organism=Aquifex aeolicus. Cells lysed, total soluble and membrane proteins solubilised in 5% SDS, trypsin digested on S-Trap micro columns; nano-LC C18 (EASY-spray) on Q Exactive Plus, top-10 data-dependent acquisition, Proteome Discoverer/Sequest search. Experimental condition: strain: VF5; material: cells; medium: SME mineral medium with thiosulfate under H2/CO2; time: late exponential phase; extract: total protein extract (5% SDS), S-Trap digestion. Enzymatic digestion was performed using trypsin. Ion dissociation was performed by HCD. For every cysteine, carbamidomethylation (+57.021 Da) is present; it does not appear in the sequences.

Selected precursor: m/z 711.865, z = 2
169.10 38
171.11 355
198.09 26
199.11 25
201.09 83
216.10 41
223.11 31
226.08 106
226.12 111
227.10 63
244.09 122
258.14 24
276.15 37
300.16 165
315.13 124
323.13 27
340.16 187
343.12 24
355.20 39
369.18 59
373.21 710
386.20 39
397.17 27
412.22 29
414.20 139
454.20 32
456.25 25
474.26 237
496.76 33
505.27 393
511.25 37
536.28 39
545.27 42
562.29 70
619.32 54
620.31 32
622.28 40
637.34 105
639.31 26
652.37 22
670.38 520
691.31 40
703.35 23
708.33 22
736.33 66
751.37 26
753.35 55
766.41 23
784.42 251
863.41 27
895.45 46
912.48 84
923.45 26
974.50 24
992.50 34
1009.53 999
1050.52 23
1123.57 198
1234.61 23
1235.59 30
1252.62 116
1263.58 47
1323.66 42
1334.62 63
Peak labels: [(171.11, "b2"), (199.11, "internal-TP"), (201.09, "internal-AE"), (216.10, "internal-EN-CO"), (226.08, "internal-EN-H2O"), (226.12, "internal-PQ"), (227.10, "internal-PE"), (244.09, "internal-EN"), (258.14, "y2-H2O"), (276.15, "y2"), (300.16, "b3"), (315.13, "internal-AEN"), (340.16, "internal-NPQ"), (355.20, "y3-H2O"), (373.21, "y3"), (386.20, "a4"), (397.17, "b4-NH3"), (412.22, "internal-NPVT"), (414.20, "b4"), (454.20, "internal-NPQN"), (456.25, "y4-H2O"), (474.26, "y4"), (496.76, "y9-NH3++"), (505.27, "y9++"), (511.25, "b5"), (536.28, "internal-PQNPV"), (562.29, "y10++"), (622.28, "b6-NH3"), (639.31, "b6"), (652.37, "y6-H2O"), (670.38, "y6"), (703.35, "p-NH3++"), (736.33, "b7-NH3"), (753.35, "b7"), (766.41, "y7-H2O"), (784.42, "y7"), (895.45, "y8-NH3"), (912.48, "y8"), (992.50, "y9-NH3"), (1009.53, "y9"), (1050.52, "b10"), (1123.57, "y10"), (1234.61, "y11-H2O"), (1235.59, "y11-NH3"), (1252.62, "y11"), (1323.66, "y12")]
Candidate peptides:
  VAENPQNPVTPEK - 99%
Elemental formula: C61H99N17O22
Calculated monoisotopic mass: 1421.7151 Da
Intensity explained: 89%
Bonds covered: 10 of 12
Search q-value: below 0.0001
Source protein: Cytochrome c peroxidase (cpx, O66533)
Order taken from the database: P8-V9, E12-K13